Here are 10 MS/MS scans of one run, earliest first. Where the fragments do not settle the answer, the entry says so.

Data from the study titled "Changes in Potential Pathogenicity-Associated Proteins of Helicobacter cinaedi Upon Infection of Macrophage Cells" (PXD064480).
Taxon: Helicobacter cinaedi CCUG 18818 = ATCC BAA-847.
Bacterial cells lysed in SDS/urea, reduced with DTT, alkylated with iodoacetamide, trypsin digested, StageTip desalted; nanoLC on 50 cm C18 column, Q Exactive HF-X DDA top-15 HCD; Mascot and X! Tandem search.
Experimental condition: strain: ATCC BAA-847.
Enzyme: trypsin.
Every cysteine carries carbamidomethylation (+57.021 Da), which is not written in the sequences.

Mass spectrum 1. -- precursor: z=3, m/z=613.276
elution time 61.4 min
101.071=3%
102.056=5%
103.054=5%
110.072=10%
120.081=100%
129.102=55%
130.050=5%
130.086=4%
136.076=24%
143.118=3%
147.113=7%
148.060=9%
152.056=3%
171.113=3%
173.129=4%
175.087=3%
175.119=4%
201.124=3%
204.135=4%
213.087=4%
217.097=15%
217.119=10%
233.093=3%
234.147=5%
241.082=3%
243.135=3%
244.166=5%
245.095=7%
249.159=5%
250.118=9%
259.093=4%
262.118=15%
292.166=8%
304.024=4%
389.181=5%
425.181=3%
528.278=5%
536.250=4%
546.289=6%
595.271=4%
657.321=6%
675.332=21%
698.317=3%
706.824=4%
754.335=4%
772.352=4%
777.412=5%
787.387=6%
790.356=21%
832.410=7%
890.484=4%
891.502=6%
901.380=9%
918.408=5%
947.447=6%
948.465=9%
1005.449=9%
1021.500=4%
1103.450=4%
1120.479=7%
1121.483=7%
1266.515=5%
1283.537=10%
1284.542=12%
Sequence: FNYKYDSQDERLEE as its M+2 isotope (very high, 99%)
Share of listed intensity explained: 58%
Precursor neutral mass: 1836.806 Da (M+2 peak)
Interpreted peaks:
120.081: imm. F
136.076: imm. Y
675.332: y5
790.356: y6
262.118: b2
1284.542: y10 13C
1283.537: y10
901.380: b7-NH3
1005.449: y8
148.060: y1
292.166: internal YK
1121.483: y9 13C
245.095: b2-NH3
1120.479: y9
546.289: y4
657.321: y5-H2O
918.408: b7
130.050: y1-H2O
102.056: imm. E
528.278: y4-H2O
1266.515: y10-NH3
536.250: b4-NH3
259.093: y2-H2O
772.352: y6-H2O
1103.450: y9-NH3
425.181: b3
101.071: imm. Q
243.135: internal LE

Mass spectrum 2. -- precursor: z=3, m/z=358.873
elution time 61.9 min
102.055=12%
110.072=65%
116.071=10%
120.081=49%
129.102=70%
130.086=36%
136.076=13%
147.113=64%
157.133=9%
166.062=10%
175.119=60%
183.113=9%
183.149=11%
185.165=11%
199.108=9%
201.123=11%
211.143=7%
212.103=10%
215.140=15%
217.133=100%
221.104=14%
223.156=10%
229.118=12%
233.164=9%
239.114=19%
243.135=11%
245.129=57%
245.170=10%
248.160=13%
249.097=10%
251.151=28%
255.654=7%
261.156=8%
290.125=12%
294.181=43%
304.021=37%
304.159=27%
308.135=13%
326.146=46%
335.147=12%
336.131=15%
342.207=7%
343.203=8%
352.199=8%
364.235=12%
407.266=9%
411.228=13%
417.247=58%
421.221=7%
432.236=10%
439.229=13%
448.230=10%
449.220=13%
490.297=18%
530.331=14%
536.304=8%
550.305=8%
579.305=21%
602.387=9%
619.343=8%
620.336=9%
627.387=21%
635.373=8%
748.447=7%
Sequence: STHIVEIFK as its M+1 isotope (very high, 99%)
Share of listed intensity explained: 35%
Precursor neutral mass: 1073.597 Da (M+1 peak)
Interpreted peaks:
129.102: y1-H2O
110.072: imm. H
147.113: y1
120.081: imm. F
326.146: b3
294.181: y2
130.086: y1-NH3
439.229: b4
308.135: b3-H2O
102.055: imm. E
407.266: y3
536.304: y4
352.199: internal THI
635.373: y5
421.221: b4-H2O

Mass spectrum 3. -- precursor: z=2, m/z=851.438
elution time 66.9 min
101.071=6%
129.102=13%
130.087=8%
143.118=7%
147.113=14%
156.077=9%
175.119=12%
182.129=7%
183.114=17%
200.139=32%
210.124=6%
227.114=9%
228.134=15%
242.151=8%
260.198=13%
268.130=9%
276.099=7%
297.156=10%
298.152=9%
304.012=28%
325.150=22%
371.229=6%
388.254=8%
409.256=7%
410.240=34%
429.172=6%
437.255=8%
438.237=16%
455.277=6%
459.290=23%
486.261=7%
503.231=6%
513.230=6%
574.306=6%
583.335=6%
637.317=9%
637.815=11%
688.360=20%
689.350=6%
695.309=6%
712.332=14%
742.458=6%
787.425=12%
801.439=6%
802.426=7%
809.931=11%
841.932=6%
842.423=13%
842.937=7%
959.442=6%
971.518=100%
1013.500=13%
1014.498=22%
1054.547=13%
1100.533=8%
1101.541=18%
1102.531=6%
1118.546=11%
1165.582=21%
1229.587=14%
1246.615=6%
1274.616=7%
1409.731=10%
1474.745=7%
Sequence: QVGGIQM(ox)PSVNDAQIK as its M+1 isotope (very high, 99%)
Share of listed intensity explained: 64%
Precursor neutral mass: 1700.861 Da (M+1 peak)
Interpreted peaks:
971.518: y9
200.139: a2
459.290: y4
325.150: b4-NH3
1014.498: b10 13C
688.360: y6
1101.541: y10-NH3
438.237: b5-NH3
228.134: b2
147.113: y1
1229.587: y11-NH3
712.332: b7-H2O
1054.547: y10-CH4SO
129.102: y1-H2O
1013.500: b10
842.423: parent-NH3(2+)
260.198: y2
787.425: y7
1118.546: y10
1409.731: y14-CH4SO
268.130: b3-NH3
130.087: y1-NH3
1100.533: y10-H2O
242.151: internal IQ
437.255: b5-H2O
388.254: y3
486.261: y9(2+)
276.099: internal QM(ox)
371.229: y3-NH3
429.172: internal NDAQ
101.071: a1
841.932: parent-H2O(2+)
1246.615: y11
513.230: internal PSVND
210.124: b2-H2O

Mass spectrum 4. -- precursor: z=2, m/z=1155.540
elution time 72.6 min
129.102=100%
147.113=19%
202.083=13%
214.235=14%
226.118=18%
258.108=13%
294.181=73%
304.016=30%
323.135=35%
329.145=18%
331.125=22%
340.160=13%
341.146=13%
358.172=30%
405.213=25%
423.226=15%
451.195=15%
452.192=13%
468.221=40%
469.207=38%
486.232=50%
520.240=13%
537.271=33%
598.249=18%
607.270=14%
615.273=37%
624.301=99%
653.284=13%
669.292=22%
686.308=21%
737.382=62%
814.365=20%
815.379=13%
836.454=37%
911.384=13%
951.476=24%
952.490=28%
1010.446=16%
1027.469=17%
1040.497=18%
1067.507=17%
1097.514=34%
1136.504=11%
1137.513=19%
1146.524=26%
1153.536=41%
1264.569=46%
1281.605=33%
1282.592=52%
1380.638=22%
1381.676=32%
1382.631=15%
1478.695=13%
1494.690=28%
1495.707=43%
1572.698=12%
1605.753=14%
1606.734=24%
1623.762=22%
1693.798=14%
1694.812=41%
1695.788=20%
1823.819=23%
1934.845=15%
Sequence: DNKQEAQNVQ(deam)SDDVLSNEFK as its M+1 isotope (low, 55%); else DNKQEAQNVQSDDVLSNEFK as its M+2 isotope (very low, 25%); else DNKQEAQN(deam)VQSDDVLSNEFK as its M+1 isotope (very low, 5%)
The extra dalton could be deamidation or an isotope peak.
Precursor neutral mass: 2309.065 Da (M+1 peak)
Interpreted peaks (top candidate):
129.102: y1-H2O
624.301: y5
294.181: y2
737.382: y6
1282.592: y11
486.232: b4
1264.569: y11-H2O
1495.707: y13
1694.812: y15
1153.536: y10
468.221: b4-H2O
469.207: b4-NH3
836.454: y7
615.273: b5
1097.514: y19(2+)
537.271: y4
1381.676: y12
358.172: b3
1146.524: parent-NH3(2+)
405.213: y3-H2O
951.476: y8
1606.734: y14-NH3
1823.819: y16
1623.762: y14
331.125: internal SNE
669.292: b6-NH3
686.308: b6
814.365: b7
147.113: y1
1137.513: y10-NH3 13C
1040.497: y18(2+)
598.249: b5-NH3
329.145: internal QEA
1027.469: b9
1010.446: b9-NH3
423.226: y3
1934.845: y17-NH3
607.270: y5-NH3
1605.753: y14-H2O
911.384: b8-NH3
341.146: b3-NH3
340.160: b3-H2O
520.240: y4-NH3
258.108: internal QE
202.083: a2
1572.698: b14
1136.504: y10-NH3

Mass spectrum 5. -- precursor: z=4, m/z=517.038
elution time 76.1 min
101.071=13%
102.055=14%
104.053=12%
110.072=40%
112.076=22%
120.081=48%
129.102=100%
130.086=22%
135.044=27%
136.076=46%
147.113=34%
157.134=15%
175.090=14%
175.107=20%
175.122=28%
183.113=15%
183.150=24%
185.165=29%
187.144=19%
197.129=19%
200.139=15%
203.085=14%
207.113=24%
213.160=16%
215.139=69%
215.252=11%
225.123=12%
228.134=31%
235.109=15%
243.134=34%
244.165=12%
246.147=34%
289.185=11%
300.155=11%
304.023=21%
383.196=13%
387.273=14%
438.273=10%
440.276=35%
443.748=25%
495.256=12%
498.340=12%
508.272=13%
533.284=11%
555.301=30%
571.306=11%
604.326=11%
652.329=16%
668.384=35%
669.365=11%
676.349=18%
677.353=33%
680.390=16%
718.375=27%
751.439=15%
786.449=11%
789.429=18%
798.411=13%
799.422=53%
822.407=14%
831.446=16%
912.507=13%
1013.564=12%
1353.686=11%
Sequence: IELNLKPN(deam)QTLMIDHKR as its M+1 isotope (high, 85%); else something unlisted (very low, 15%)
Share of listed intensity explained: 33%
Precursor neutral mass: 2064.123 Da (M+1 peak)
Interpreted peaks:
215.139: a2
799.422: y6
110.072: imm. H
440.276: y3
668.384: y5
243.134: b2
677.353: y11(2+)
555.301: y4
175.122: y1
789.429: y13-NH3(2+)
102.055: imm. E
912.507: y7
101.071: imm. Q
104.053: imm. M
1013.564: y8
225.123: b2-H2O
1353.686: y11
571.306: y9(2+)

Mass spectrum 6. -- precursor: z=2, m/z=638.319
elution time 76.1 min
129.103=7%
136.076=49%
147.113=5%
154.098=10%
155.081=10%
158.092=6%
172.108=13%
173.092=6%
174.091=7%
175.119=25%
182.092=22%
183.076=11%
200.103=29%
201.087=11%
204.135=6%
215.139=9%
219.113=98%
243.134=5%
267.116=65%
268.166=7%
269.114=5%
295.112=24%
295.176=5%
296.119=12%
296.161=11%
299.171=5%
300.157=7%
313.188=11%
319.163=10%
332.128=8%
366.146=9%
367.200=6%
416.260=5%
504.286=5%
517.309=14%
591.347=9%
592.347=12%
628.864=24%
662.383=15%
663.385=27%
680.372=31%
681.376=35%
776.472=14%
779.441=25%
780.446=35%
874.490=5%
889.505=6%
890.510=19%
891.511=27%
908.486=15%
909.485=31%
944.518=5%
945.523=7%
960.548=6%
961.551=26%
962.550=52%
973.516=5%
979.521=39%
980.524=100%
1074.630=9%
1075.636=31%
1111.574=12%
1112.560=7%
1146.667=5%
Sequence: YMAEVYTQLR as its M+2 isotope (very high, 99%)
Share of listed intensity explained: 44%
Precursor neutral mass: 1274.623 Da (M+2 peak)
Interpreted peaks:
980.524: y8 13C
267.116: a2
136.076: imm. Y
979.521: y8
681.376: y5 13C
780.446: y6 13C
680.372: y5
909.485: y7 13C
175.119: y1
779.441: y6
295.112: b2
908.486: y7
517.309: y4
366.146: b3
332.128: internal MAE
300.157: internal AEV
158.092: y1-NH3
416.260: y3

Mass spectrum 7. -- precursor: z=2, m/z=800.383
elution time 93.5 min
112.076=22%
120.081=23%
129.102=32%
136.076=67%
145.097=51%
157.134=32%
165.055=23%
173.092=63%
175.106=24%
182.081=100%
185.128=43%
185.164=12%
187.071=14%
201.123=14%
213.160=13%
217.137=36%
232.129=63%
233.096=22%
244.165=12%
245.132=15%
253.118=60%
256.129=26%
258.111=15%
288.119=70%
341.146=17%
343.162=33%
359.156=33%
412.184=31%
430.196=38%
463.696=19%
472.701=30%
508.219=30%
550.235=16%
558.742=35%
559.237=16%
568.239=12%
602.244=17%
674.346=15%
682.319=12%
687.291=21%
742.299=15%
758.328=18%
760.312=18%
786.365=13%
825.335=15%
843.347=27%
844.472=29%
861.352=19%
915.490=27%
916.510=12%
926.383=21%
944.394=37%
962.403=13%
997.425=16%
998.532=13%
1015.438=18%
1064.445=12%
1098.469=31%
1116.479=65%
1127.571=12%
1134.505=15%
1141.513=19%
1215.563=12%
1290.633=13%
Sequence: MIYEM(ox)AGIDEALAR as its M+1 isotope (low, 40%); else something unlisted (low, 60%)
Precursor neutral mass: 1598.751 Da (M+1 peak)
Interpreted peaks:
136.076: imm. Y
217.137: a2
915.490: y9
245.132: b2
674.346: y6
1290.633: y12-CH4SO
998.532: y10-CH4SO
1127.571: y11-CH4SO

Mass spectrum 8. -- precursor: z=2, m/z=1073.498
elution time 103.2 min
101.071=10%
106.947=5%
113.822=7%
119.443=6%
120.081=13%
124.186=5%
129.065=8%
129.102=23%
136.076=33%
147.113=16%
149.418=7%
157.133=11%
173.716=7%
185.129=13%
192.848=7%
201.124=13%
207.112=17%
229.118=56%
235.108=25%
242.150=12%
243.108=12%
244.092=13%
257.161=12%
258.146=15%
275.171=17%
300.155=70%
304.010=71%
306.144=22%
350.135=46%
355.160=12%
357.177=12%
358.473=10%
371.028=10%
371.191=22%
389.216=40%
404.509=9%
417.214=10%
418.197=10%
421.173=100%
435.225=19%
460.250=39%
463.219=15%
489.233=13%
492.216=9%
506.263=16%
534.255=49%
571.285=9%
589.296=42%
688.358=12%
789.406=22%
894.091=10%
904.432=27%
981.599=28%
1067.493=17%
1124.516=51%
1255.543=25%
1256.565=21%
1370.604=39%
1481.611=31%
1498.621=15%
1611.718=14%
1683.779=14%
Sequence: IN(deam)AYALQDMGYDTVEANQK as its M+1 isotope (high, 90%)
Share of listed intensity explained: 77%
Precursor neutral mass: 2144.981 Da (M+1 peak)
Interpreted peaks:
421.173: internal N(deam)AYA
300.155: b3
229.118: b2
1124.516: y10
534.255: b5
350.135: internal N(deam)AY
589.296: y5
389.216: y3
1370.604: y12
460.250: y4
136.076: imm. Y
1481.611: y13-NH3
904.432: y8
235.108: internal AY
1255.543: y11
129.102: y1-H2O
789.406: y7
306.144: internal AYA
435.225: a4
1067.493: y9
275.171: y2
207.112: internal AY-CO
147.113: y1
506.263: a5
463.219: b4
1498.621: y13
258.146: y2-NH3
1611.718: y14
244.092: internal QD
201.124: a2
185.129: internal AL
688.358: y6
357.177: internal LQD
257.161: y2-H2O
242.150: internal LQ
243.108: internal NQ
157.133: internal AL-CO
101.071: imm. Q
571.285: y5-H2O

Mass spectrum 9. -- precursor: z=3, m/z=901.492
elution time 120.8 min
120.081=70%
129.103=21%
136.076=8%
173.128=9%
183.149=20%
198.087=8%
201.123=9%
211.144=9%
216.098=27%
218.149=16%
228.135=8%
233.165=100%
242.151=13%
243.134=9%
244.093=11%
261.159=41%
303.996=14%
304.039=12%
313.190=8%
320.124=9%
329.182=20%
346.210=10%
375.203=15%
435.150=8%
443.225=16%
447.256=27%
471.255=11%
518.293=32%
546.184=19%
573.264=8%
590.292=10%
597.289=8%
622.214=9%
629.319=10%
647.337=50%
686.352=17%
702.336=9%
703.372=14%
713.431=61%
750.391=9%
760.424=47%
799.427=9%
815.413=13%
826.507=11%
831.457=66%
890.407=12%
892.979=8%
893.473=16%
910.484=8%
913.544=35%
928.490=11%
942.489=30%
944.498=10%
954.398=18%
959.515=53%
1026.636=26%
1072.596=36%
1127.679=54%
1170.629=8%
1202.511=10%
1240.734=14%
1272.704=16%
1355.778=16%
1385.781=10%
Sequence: FINTNLLN(deam)EKELSILQAIEATQAK (high, 85%); else something unlisted (very low, 15%)
Share of listed intensity explained: 64%
Precursor neutral mass: 2701.454 Da
Interpreted peaks:
233.165: a2
120.081: imm. F
831.457: y8
959.515: y9
647.337: y6
760.424: y7
261.159: b2
1072.596: y10
518.293: y5
942.489: y9-NH3
447.256: y4
216.098: internal NT
129.103: y1-H2O
329.182: y3-NH3
686.352: b6-NH3
443.225: internal INTN
1272.704: y12
218.149: y2
375.203: b3
703.372: b6
242.151: internal LQ
471.255: y9-H2O(2+)
629.319: y6-H2O
346.210: y3
590.292: b5
1385.781: y13
201.123: y2-NH3
799.427: b7-NH3
750.391: b13-H2O(2+)
243.134: internal EL
573.264: b5-NH3
198.087: internal NT-H2O
228.135: internal IN

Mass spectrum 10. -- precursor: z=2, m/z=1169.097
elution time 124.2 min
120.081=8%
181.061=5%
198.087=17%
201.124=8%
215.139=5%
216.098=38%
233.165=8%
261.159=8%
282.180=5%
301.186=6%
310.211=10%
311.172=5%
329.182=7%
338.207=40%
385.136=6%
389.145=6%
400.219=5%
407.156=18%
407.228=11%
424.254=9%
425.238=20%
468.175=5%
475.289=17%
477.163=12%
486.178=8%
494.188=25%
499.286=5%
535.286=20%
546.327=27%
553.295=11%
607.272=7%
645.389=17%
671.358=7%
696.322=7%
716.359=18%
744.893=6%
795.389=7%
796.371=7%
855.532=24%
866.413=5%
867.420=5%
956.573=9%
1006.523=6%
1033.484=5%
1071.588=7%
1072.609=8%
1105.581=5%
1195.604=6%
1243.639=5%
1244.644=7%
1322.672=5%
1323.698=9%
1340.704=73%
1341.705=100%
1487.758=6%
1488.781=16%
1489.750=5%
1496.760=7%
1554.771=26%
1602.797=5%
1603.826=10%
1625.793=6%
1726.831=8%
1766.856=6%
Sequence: ELLSQYDFPGDDTPIVAGSALK as its M+1 isotope (high, 90%)
Share of listed intensity explained: 66%
Precursor neutral mass: 2336.179 Da (M+1 peak)
Interpreted peaks:
1341.705: y14 13C
1340.704: y14
338.207: b3-H2O
216.098: internal AGS
546.327: y6
494.188: internal SQYD
855.532: y9
425.238: b4-H2O
716.359: b6-H2O
407.156: internal QYD
198.087: internal AGS-H2O
475.289: y5
645.389: y7
553.295: b5-H2O
310.211: internal PIV
956.573: y10
1323.698: y14-NH3
486.178: internal PGDDT
120.081: imm. F
329.182: internal LSQ
1071.588: y11
1244.644: y13 13C
385.136: internal PGDD
1487.758: y15
1243.639: y13
311.172: internal LSQ-H2O
1322.672: y14-H2O
215.139: a2
1602.797: y16